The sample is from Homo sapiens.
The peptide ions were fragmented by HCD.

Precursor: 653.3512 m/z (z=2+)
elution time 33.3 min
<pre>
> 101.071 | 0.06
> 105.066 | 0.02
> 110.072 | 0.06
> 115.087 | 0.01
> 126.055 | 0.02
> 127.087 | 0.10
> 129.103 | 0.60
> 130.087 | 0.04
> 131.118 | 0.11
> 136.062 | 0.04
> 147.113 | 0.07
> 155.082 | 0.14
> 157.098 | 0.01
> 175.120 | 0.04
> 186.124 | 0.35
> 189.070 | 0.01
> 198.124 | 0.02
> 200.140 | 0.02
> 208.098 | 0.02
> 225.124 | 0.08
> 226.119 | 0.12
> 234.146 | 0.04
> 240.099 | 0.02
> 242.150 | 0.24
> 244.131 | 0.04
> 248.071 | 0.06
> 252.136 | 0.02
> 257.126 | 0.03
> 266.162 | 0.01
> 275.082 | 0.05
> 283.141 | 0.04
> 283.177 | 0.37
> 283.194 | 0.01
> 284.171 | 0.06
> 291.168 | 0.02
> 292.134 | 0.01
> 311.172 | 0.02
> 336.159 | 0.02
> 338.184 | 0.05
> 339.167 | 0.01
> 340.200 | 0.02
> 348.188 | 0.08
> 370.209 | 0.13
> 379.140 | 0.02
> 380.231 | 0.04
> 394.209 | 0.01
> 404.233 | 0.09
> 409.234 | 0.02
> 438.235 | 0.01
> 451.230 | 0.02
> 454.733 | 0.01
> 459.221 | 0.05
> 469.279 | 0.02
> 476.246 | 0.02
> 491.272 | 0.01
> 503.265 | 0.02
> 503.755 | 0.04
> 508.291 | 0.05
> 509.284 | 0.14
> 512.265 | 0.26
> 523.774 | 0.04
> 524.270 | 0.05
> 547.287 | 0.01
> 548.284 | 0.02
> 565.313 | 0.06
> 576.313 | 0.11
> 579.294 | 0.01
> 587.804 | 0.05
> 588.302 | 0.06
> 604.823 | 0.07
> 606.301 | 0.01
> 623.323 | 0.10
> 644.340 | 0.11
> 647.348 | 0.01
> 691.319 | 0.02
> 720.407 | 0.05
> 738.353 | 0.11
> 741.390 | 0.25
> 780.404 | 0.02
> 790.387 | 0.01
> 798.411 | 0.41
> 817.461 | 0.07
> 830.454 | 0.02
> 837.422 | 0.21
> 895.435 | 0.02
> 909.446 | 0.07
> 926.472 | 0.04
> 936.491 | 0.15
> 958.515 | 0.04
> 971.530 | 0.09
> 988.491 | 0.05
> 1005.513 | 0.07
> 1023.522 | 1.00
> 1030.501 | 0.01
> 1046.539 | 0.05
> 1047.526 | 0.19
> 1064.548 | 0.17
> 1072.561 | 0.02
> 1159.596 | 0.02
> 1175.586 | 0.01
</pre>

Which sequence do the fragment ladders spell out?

Given a precursor m/z of 653.3512 and a charge of 2+, the neutral mass equals 1304.688 Da.

y series (read from the C-terminus; start 19.018, water plus a proton):
y1 147.113: +128.095 = K
y2 234.146: +87.033 = S
y3 291.168: +57.022 = G
y4 348.188: +57.020 = G
y5 476.246: +128.058 = Q
y6 547.287: +71.041 = A
y7 644.340: +97.053 = P
y8 741.390: +97.050 = P
y9 798.411: +57.021 = G
y10 926.472: +128.061 = Q
y11 1023.522: +97.050 = P
MH+ - last y ion: 282.17 = an unassigned stretch

Beginning at a proton (1.007), read the b ions from the N-terminus:
b2 155.082: +154.075 = maybe G + P; order not shown
b3 283.177: +128.095 = K
b4 380.231: +97.054 = P
b5 508.291: +128.060 = Q
b6 565.313: +57.022 = G
b 830.454: +265.141 = maybe H + K; order not shown
b 958.515: +128.061 = Q
b 1072.561: +114.046 = possibly N, or G + G
b 1159.596: +87.035 = S
Last b -> MH+ - H2O (whole peptide): 128.09 = K

So far the sequence reads (154.075 Da)KPQGPPAQGGSK, with masses in place of the unread parts.

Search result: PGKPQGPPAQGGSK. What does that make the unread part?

PG accounts for the 154.075 gap (calc. 154.074).
Its calculated mass is 1304.684 Da, and the precursor gives 1304.688.

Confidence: confident, 99%
Fragment annotation: 147.11: y1 | 234.15: y2 | 291.17: y3 | 348.19: y4 | 476.25: y5 | 547.29: y6 | 644.34: y7 | 741.39: y8 | 798.41: y9 | 926.47: y10 | 1023.52: y11 | 512.27: y11²⁺ | 576.31: y12²⁺ | 604.82: y13²⁺ | 155.08: b2 | 283.18: b3 | 380.23: b4 | 508.29: b5 | 565.31: b6 | 830.45: b9 | 958.52: b10 | 1072.56: b12 | 1159.60: b13 | 129.10: y1-H2O | 130.09: y1-NH3 | 459.22: y5-NH3 | 780.40: y9-H2O | 909.45: y10-NH3 | 454.73: y10-H2O²⁺ | 1005.51: y11-H2O | 503.27: y11-H2O²⁺ | 503.76: y11-NH3²⁺ | 548.28: b6-NH3 | 127.09: a2 | 186.12: int. GK | 198.12: int. PQ-CO | 226.12: int. PQ | 252.14: int. GPP | 257.13: int. AQG | 283.14: int. PQG | 394.21: int. PPAQ | 451.23: int. PPAQG | 101.07: immonium Q